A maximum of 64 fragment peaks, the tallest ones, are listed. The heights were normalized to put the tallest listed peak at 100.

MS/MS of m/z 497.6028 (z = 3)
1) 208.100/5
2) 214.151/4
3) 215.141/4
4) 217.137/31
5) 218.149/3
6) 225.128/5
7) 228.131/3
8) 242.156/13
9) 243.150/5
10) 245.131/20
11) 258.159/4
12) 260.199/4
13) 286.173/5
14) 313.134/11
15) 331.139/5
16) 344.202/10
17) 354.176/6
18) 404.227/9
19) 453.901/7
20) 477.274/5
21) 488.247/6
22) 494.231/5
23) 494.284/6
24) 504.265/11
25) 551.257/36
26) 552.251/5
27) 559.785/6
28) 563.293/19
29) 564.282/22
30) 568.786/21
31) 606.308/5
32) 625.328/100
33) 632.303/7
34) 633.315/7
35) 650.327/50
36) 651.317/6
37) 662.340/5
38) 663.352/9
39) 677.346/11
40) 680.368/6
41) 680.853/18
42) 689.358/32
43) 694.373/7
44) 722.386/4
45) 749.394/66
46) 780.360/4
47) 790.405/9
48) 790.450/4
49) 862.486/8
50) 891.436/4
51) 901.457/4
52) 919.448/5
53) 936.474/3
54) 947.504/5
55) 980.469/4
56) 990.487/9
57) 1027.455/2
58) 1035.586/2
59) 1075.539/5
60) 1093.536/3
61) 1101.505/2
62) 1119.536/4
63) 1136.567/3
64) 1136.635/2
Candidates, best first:
  IQLEAEIAEYRR, 99%
Modifications: none
Formula: C65H107N19O21
Theoretical neutral mass: 1489.7889 Da
Precursor mass error: -1.6 ppm
Explained intensity: 34%
Bonds covered: 6 of 11
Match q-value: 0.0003
Precursor neutral mass: 1489.787 Da
Residues the ladder does not order: A5-E6, I7-E9, Y10-R12
Peaks accounted for: 494.284 = y(3) | 404.227 = y(6)(2+) | 504.265 = y(8)(2+) | 1136.567 = y(9) | 568.786 = y(9)(2+) | 625.328 = y(10)(2+) | 689.358 = y(11)(2+) | 1119.536 = y(9)-17 | 559.785 = y(9)-18(2+) | 650.327 = b(11)-17(2+)

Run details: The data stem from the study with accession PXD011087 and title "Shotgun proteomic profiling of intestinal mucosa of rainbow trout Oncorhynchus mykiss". Sample from Oncorhynchus mykiss. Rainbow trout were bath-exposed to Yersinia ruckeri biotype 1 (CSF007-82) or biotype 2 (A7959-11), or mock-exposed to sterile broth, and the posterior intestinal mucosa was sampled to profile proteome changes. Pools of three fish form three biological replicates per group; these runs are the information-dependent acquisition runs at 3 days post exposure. The sample: material: posterior intestinal mucosa; treatment: Yersinia ruckeri biotype 2 (A7959-11) bath exposure; time: 3 days post exposure; extract: FASP tryptic digest. enzyme=trypsin. Spectra were acquired on TripleTOF 5600.